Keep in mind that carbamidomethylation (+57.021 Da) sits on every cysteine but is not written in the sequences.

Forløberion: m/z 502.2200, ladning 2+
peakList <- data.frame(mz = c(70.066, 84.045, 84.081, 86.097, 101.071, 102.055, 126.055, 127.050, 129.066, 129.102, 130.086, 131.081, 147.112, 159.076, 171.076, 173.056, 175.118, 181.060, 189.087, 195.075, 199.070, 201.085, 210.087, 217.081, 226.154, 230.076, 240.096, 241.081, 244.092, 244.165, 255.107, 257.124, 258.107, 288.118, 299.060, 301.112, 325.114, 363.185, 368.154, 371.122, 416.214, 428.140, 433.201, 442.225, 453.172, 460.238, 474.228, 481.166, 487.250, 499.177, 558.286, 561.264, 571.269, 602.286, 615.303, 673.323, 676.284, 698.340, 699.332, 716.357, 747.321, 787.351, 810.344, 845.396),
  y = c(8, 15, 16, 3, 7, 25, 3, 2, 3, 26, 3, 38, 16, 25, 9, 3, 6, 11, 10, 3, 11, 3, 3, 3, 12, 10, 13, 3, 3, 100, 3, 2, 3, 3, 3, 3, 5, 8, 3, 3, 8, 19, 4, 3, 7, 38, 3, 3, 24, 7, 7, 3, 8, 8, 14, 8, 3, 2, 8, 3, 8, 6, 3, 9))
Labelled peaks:
m/z 147.112: y1 +K
m/z 244.165: y2 +P
m/z 416.214: y4 +GD
m/z 487.250: y5 +A
m/z 558.286: y6 +A
m/z 615.303: y7 +G
m/z 787.351: y9 +GD
m/z 217.081: b2 +ES
m/z 129.102: y1-H2O
m/z 130.086: y1-NH3
m/z 226.154: y2-H2O
m/z 199.070: b2-H2O
m/z 371.122: b4-H2O
m/z 428.140: b5-H2O
m/z 499.177: b6-H2O
m/z 102.055: a1
m/z 189.087: a2
m/z 101.071: int(GA-CO)
m/z 129.066: int(GA)
m/z 173.056: int(GD)
m/z 230.076: int(GDG)
m/z 244.092: int(DGA)
m/z 257.124: int(GAAG)
m/z 301.112: int(GDGA)
m/z 70.066: imm P
m/z 84.045: imm E-H2O
m/z 84.081: imm K-NH3
Possible peptides:
* ESGDGAAGDPK (99%)
Modifications: none
Molecular formula: C39H62N12O19
Bond coverage: 7 of 10
Taxon: Macaca mulatta
Further peaks fit a co-eluting peptide: SAEQQPSEK [z=2] - b2 159.076, b3 288.118, y3 363.185, y4 460.238, y6 716.357, y7 845.396

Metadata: Species in the dataset: Macaca mulatta and Rattus norvegicus. The sample: material: dorsolateral prefrontal cortex; time: 25.3 years of age; age group: aged; extract: heat-stable fraction, total lysate (unenriched). Proteins were digested with trypsin. Spectra from Q Exactive.